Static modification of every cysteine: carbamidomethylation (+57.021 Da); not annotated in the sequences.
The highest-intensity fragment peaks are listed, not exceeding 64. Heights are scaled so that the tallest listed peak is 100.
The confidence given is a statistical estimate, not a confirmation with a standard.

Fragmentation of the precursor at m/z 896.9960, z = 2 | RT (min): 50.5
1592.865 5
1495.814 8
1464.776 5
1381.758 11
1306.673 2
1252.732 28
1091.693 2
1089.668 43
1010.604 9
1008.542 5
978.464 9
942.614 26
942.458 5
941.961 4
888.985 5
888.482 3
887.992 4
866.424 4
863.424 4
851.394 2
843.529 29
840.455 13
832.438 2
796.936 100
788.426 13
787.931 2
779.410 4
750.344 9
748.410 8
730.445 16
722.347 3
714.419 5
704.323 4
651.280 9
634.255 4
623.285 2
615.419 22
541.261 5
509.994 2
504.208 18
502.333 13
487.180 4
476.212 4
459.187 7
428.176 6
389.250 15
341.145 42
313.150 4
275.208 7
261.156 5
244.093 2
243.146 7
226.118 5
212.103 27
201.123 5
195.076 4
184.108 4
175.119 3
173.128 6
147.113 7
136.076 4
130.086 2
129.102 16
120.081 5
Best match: LSPNEYFVLDIINKK [0.99]
Precursor error: +0.2 ppm; Intensity explained: 77%; Protein match: Protocadherin alpha-10 (PCDHA10, Q9Y5I2); Residues: 171-185; Organism: Homo sapiens; Observed mass: 1791.977 Da
Fragment ions: y_1 at 147.11; y_2 at 275.21; y_3 at 389.25; y_4 at 502.33; y_5 at 615.42; y_6 at 730.45; y_7 at 843.53; y_9 at 1089.67; y_10 at 1252.73; y_12 at 1495.81; y_12²⁺ at 748.41; y_13 at 1592.87; y_13²⁺ at 796.94; y_14²⁺ at 840.46; b_2 at 201.12; b_5 at 541.26; b_6 at 704.32; b_7 at 851.39; y_1-H2O at 129.10; y_1-NH3 at 130.09; y_13-H2O²⁺ at 787.93; y_13-NH3²⁺ at 788.43; a_2 at 173.13; precursor-H2O²⁺ at 887.99; precursor-NH3²⁺ at 888.48; PN-CO internal at 184.11; PN internal at 212.10; NK internal at 243.15; NE internal at 244.09; PNE internal at 341.15; SPNE internal at 428.18; PNEY internal at 504.21; PNEYF internal at 651.28; PNEYFV internal at 750.34; F immonium at 120.08; Y immonium at 136.08

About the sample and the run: This sample is of Homo sapiens origin. Proteolysis was carried out with trypsin. Method used for fragmentation: HCD.